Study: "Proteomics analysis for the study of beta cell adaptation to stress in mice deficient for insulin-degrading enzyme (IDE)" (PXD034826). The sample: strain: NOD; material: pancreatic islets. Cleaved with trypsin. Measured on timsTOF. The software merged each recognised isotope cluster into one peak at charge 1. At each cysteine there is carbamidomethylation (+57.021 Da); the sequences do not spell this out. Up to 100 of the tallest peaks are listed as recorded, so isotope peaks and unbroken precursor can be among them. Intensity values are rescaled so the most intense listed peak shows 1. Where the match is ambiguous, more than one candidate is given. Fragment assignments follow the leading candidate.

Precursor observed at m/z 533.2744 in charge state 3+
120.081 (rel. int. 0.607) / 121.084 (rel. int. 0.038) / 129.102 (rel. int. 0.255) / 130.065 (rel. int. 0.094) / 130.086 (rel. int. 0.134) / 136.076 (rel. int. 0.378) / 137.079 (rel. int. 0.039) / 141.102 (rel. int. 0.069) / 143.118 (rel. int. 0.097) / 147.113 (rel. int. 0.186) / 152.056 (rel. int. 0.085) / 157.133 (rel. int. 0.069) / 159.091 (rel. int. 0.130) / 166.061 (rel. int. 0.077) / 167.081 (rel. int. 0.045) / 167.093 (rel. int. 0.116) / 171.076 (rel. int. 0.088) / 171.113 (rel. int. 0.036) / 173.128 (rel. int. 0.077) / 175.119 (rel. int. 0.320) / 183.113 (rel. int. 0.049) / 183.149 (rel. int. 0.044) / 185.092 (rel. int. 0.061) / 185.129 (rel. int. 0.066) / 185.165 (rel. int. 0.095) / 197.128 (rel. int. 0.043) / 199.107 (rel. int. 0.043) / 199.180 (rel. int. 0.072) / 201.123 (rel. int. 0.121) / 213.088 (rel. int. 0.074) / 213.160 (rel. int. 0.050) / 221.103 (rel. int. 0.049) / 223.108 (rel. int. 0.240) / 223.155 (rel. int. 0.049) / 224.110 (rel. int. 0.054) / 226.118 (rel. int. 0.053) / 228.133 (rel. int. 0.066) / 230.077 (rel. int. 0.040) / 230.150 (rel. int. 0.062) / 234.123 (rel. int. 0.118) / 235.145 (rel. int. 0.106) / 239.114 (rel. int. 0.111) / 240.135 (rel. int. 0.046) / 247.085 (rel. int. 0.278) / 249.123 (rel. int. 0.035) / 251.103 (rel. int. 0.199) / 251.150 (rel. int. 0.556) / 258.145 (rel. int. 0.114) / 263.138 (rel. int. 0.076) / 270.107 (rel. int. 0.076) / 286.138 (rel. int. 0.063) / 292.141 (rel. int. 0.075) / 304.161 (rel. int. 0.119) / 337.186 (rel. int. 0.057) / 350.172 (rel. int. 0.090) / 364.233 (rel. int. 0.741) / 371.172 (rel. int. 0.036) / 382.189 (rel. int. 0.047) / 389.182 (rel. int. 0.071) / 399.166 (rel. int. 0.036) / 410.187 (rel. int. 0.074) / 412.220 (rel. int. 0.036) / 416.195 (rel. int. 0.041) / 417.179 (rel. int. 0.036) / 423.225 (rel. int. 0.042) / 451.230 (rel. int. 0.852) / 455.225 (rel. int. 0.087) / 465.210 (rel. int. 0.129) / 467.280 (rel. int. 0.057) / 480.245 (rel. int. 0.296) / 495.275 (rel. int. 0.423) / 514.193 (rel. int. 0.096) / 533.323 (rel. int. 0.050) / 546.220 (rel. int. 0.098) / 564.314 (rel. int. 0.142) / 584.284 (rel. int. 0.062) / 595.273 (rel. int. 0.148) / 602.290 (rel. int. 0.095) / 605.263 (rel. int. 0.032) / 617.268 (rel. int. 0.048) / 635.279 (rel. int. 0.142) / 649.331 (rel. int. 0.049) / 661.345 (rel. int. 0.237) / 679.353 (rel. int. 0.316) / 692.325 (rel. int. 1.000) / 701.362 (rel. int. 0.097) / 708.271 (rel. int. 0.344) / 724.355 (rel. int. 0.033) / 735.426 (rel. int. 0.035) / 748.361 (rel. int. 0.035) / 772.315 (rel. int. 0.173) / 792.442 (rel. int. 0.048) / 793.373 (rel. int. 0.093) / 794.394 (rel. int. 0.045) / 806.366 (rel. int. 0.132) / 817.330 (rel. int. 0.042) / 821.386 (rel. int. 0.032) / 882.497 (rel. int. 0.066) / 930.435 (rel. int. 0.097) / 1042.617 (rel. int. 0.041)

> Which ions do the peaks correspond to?
y(1) +K 147.113; y(3) +FE 423.225; y(4) +G 480.245; y(5) +D 595.273; y(6) +P 692.325; y(7) +N 806.366; b(2) +IH 251.150; b(3) +I 364.233; b(4) +M 495.275; b(6) +PS 679.353; b(7) +L 792.442; y(1)-H2O 129.102; y(1)-NH3 130.086; y(2)-H2O 258.145; y(2)-NH3²⁺ 130.065; b(6)-H2O 661.345; a(2) 223.155; a(4) 467.280; internal PS-H2O 167.081; internal SL-CO 173.128; internal SL-H2O 183.113; internal PS 185.092; internal SL 201.123; internal PD 213.088; internal LN 228.133; internal PDG 270.107; internal HIM 382.189; internal PSLN 412.220; internal PDGF 417.179; internal PDGFE 546.220; imm F 120.081; imm F iso1 121.084

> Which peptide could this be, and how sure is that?
IHIMPSLNPDGFEK [99%]

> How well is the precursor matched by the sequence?
The mass error is +2.7 ppm, as the calculated m/z is 533.2729.

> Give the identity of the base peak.
m/z 692.325, ion y(6), the last 6 residues (PDGFEK), charge 1+.